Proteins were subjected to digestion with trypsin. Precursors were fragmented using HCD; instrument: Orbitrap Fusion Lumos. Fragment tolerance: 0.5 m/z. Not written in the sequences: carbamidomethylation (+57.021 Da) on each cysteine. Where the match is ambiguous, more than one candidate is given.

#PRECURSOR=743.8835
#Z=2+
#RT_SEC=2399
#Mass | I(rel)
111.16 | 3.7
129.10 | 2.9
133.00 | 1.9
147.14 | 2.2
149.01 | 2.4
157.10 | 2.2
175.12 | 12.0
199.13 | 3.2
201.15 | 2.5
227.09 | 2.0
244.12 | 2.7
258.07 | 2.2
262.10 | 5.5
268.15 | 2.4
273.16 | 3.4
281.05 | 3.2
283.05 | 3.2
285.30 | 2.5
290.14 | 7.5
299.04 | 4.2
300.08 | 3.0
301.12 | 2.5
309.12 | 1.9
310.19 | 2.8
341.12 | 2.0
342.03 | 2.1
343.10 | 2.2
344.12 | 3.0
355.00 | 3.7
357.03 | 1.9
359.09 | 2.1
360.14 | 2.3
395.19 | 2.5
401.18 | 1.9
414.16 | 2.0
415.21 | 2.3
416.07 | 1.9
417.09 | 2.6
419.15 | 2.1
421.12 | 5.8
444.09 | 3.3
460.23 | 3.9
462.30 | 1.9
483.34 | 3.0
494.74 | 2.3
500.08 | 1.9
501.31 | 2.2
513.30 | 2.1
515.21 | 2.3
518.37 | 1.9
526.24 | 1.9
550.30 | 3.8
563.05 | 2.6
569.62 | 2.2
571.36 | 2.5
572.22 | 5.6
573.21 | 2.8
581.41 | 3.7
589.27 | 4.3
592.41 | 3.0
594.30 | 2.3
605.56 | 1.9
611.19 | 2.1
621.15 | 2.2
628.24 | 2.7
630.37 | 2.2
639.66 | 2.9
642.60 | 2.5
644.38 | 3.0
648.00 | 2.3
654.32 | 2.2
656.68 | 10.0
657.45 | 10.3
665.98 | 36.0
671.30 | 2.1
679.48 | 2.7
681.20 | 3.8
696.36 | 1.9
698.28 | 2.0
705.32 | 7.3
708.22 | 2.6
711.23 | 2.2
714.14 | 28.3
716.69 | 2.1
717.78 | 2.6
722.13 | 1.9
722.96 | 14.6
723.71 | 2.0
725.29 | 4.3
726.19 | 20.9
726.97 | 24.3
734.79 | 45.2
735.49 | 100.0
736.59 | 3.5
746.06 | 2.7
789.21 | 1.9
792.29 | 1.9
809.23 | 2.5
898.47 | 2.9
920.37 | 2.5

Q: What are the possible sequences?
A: QRELEIEERER
Confidence: 99%

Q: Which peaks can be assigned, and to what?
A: 734.79 = precursor-18^2+; 175.12 = y1; 656.68 = b10^2+ or b5; 589.27 = y4; 460.23 = y3; 898.47 = b7; 285.30 = b2; 268.15 = b2-17; 157.10 = y1-18